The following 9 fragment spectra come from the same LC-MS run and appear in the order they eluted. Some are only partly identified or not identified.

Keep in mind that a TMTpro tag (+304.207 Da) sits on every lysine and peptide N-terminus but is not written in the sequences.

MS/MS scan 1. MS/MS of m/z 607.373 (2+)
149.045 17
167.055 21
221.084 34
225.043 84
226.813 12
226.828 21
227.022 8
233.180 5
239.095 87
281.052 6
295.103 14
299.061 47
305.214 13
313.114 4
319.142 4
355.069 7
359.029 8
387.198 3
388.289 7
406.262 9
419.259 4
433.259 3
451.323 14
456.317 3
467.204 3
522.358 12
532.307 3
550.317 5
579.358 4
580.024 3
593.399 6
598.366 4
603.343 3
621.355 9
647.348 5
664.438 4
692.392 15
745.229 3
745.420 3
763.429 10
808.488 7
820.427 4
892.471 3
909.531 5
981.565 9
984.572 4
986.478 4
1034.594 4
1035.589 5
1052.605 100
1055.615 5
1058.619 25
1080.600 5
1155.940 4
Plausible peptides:
1. TSGAAAK - low
2. TSAGAAK - very low
Fragment annotation, assuming the first: 451.323 is y_1, 522.358 is y_2, 593.399 is y_3, 664.438 is y_4, 808.488 is y_6, 406.262 is b_1, 550.317 is b_3, 621.355 is b_4, 692.392 is b_5, 763.429 is b_6, 532.307 is b_3-H2O, 603.343 is b_4-H2O, 745.420 is b_6-H2O, 598.366 is p-H2O 2+, 305.214 is whole tag

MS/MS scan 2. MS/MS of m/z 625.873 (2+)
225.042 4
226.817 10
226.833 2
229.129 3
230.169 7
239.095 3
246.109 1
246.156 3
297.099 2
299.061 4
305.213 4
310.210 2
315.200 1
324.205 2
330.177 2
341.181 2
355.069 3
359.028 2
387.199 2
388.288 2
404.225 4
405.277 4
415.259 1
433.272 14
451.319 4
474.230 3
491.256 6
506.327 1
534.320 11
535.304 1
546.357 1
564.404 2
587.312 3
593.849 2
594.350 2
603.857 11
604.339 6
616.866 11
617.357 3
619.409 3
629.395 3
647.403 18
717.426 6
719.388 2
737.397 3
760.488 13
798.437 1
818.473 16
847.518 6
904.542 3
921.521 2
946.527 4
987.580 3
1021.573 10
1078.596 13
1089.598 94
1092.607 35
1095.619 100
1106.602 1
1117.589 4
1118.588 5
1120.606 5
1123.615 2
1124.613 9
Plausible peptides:
1. QTILSGTAR - high
Backbone bonds with an ion: 7 of 8 | Source protein: Penicillin-binding protein 1B (mrcB, Q6MI27)
Fragment annotation: 246.156 is y_2, 404.225 is y_4, 491.256 is y_5, 604.339 is y_6, 717.426 is y_7, 818.473 is y_8, 433.272 is b_1, 534.320 is b_2, 647.403 is b_3, 760.488 is b_4, 847.518 is b_5, 904.542 is b_6, 229.129 is y_2-NH3, 330.177 is y_3-NH3, 387.199 is y_4-NH3, 474.230 is y_5-NH3, 587.312 is y_6-NH3, 629.395 is b_3-H2O, 987.580 is b_7-H2O, 405.277 is a_1, 506.327 is a_2, 619.409 is a_3, 616.866 is p-H2O 2+, 617.357 is p-NH3 2+, 246.109 is int(SGT), 305.213 is whole tag

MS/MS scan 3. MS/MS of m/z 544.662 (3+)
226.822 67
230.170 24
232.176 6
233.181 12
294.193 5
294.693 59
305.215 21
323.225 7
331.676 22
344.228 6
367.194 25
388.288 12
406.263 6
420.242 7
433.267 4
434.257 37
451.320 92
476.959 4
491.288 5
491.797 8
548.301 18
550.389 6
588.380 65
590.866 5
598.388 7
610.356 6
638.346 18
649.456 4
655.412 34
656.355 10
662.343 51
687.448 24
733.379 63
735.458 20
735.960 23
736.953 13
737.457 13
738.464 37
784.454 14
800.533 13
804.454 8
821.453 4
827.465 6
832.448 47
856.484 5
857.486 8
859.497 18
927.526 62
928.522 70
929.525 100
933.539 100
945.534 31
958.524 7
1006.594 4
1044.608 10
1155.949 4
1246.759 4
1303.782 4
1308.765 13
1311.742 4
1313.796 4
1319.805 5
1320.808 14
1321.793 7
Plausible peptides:
1. ENNAVLVHK - high
Backbone bonds with an ion: 8 of 8 | Source protein: Putative YapH protein (yapH, Q6MNV0)
Fragment annotation: 451.320 is y_1, 588.380 is y_2, 294.693 is y_2 2+, 687.448 is y_3, 344.228 is y_3 2+, 800.533 is y_4, 434.257 is b_1, 548.301 is b_2, 662.343 is b_3, 733.379 is b_4, 832.448 is b_5, 945.534 is b_6, 1044.608 is b_7, 927.526 is b_6-H2O, 406.263 is a_1, 804.454 is a_5, 305.215 is whole tag, 928.522 is b_6-H2O 13C

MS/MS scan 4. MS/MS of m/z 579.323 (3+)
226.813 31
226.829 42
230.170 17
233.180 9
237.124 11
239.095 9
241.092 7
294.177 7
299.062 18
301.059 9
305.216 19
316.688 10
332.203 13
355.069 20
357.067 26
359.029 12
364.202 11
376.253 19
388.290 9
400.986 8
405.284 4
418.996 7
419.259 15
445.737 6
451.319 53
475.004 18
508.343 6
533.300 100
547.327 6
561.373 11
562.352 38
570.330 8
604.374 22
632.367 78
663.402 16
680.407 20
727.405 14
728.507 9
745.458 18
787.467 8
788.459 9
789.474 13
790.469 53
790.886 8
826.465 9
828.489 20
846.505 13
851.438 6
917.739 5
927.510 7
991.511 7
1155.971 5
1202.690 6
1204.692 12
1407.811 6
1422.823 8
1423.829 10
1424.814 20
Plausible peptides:
1. NNVITYM[Oxidation]EK - high
Backbone bonds with an ion: 7 of 8 | Source protein: AMP-ligase (Bd3151, Q6MIK4)
Fragment annotation: 451.319 is y_1, 727.405 is y_3, 364.202 is y_3 2+, 445.737 is y_4 2+, 991.511 is y_5, 419.259 is b_1, 533.300 is b_2, 632.367 is b_3, 745.458 is b_4, 846.505 is b_5, 562.352 is y_2-H2O, 663.402 is y_3-CH4SO, 332.203 is y_3-CH4SO 2+, 826.465 is y_4-CH4SO, 927.510 is y_5-CH4SO, 828.489 is b_5-H2O, 604.374 is a_3, 305.216 is whole tag

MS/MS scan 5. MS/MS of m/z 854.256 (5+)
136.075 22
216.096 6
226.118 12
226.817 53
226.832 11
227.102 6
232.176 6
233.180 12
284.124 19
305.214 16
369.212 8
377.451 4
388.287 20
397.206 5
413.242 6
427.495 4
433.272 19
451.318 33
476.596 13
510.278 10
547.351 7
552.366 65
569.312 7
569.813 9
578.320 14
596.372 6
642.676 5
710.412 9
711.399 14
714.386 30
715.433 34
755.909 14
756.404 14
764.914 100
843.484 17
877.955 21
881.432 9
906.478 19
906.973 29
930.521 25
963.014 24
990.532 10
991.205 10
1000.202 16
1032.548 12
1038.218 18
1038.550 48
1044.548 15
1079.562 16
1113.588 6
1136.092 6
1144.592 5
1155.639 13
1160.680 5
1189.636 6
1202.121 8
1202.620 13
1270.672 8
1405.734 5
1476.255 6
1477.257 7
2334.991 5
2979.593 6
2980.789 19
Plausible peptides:
1. QFEGDNKTPEGLYSIDYKNPQSQYTK - high
Backbone bonds with an ion: 17 of 25 | Source protein: L,D-TPase catalytic domain-containing protein (Bd2061, Q6MLF0)
Fragment annotation: 451.318 is y_1, 552.366 is y_2, 715.433 is y_3, 843.484 is y_4, 930.521 is y_5, 1155.639 is y_7, 578.320 is y_7 2+, 990.532 is y_11 2+, 433.272 is b_1, 881.432 is b_5, 714.386 is b_7 2+, 764.914 is b_8 2+, 877.955 is b_10 2+, 906.478 is b_11 2+, 963.014 is b_12 2+, 1044.548 is b_13 2+, 1144.592 is b_15 2+, 1202.121 is b_16 2+, 1000.202 is b_18 3+, 1038.218 is b_19 3+, 413.242 is y_4-H2O 2+, 569.312 is y_7-H2O 2+, 569.813 is y_7-NH3 2+, 1038.550 is y_12-NH3 2+, 755.909 is b_8-H2O 2+, 756.404 is b_8-NH3 2+, 1079.562 is b_14-NH3 2+, 1136.092 is b_15-NH3 2+, 216.096 is int(QS), 226.118 is int(PQ), 227.102 is int(PE), 284.124 is int(PEG), 397.206 is int(PEGL), 547.351 is int(NK), 596.372 is int(YK), 710.412 is int(YKN), 711.399 is int(DYK), 136.075 is Imm-Y, 305.214 is whole tag, 906.973 is b_11 2+ 13C, 1202.620 is b_16 2+ 13C

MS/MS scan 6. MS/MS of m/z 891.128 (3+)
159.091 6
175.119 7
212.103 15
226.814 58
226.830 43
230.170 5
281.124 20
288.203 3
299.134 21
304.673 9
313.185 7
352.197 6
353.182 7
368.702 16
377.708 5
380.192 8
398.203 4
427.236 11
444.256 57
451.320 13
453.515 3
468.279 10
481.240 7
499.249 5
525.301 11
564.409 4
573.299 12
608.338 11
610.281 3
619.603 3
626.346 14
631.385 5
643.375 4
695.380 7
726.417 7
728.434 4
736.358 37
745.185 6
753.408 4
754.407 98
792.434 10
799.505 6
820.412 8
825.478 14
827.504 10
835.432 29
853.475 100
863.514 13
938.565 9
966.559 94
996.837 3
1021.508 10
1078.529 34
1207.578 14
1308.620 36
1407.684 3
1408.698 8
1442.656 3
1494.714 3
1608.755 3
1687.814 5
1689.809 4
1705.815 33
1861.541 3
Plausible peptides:
1. YGTQVIPNSVTEGWVYEPATR - high
Backbone bonds with an ion: 18 of 20 | Source protein: VWFA domain-containing protein (Bd2368, Q6MKM0)
Fragment annotation: 175.119 is y_1, 444.256 is y_4, 573.299 is y_5, 736.358 is y_6, 835.432 is y_7, 1021.508 is y_8, 1078.529 is y_9, 1207.578 is y_10, 1308.620 is y_11, 1407.684 is y_12, 1494.714 is y_13, 1608.755 is y_14, 1705.815 is y_15, 468.279 is b_1, 525.301 is b_2, 626.346 is b_3, 754.407 is b_4, 853.475 is b_5, 966.559 is b_6, 427.236 is y_4-NH3, 1687.814 is y_15-H2O, 608.338 is b_3-H2O, 825.478 is a_5, 938.565 is a_6, 212.103 is int(PN), 281.124 is int(PNS-H2O), 299.134 is int(PNS), 398.203 is int(PNSV), 499.249 is int(PNSVT), 159.091 is Imm-W

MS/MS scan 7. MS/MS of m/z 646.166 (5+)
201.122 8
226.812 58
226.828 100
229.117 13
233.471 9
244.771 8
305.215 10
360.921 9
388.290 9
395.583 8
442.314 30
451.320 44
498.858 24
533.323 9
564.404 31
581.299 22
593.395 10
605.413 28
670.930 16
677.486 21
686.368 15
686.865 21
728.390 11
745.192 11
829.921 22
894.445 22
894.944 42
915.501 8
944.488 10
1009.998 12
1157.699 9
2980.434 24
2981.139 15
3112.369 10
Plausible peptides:
1. EIDMRPDPITADEVMNVIKK - fairly high
Backbone bonds with an ion: 9 of 19 | Source protein: Glutamyl-tRNA amidotransferase (Bd0240, Q6MR59)
Fragment annotation: 451.320 is y_1, 442.314 is y_2 2+, 498.858 is y_3 2+, 605.413 is y_5 2+, 670.930 is y_6 2+, 581.299 is b_7 2+, 686.368 is b_9 2+, 829.921 is b_12 2+, 894.445 is b_13 2+, 305.215 is whole tag, 686.865 is b_9 2+ 13C, 894.944 is b_13 2+ 13C

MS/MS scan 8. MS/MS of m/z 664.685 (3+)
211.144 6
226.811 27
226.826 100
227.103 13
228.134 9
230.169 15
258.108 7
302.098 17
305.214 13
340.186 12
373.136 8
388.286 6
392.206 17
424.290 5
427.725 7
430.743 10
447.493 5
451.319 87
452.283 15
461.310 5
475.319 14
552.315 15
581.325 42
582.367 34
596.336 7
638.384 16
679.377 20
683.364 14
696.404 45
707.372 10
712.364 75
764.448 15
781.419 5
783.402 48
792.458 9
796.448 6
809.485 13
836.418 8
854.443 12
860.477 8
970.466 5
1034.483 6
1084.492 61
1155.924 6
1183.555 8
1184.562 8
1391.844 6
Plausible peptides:
1. FEMAADDVLNMK - high
Backbone bonds with an ion: 9 of 11 | Source protein: Amino acid ABC transporter, periplasmic (Bd1987, Q6MLM0)
Fragment annotation: 451.319 is y_1, 696.404 is y_3, 809.485 is y_4, 452.283 is b_1, 581.325 is b_2, 712.364 is b_3, 783.402 is b_4, 854.443 is b_5, 1084.492 is b_7, 1183.555 is b_8, 679.377 is y_3-NH3, 792.458 is y_4-NH3, 424.290 is a_1, 228.134 is int(LN), 258.108 is int(AAD), 302.098 is int(ADD), 373.136 is int(AADD), 305.214 is whole tag, 1184.562 is b_8 13C

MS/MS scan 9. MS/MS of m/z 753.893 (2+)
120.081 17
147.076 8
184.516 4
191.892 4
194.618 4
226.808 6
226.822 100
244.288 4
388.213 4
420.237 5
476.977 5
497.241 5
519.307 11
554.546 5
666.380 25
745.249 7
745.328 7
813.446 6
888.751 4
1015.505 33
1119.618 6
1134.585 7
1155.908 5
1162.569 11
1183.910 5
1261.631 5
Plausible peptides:
1. DVFFSDFVVQ - high
Backbone bonds with an ion: 8 of 9
Fragment annotation: 147.076 is y_1, 420.237 is b_1, 519.307 is b_2, 666.380 is b_3, 813.446 is b_4, 1015.505 is b_6, 1162.569 is b_7, 1261.631 is b_8, 120.081 is Imm-F

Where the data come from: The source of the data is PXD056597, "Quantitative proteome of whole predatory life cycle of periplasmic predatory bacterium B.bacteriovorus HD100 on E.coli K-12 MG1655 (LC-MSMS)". The biological source of the sample is Bdellovibrio bacteriovorus HD100. Conditions of this sample: strain: HD100 and K-12 MG1655; material: cell pellet; genotype: wild type; medium: Ca/HEPES buffer. Digestion was done with trypsin. The data come from Orbitrap Fusion Lumos.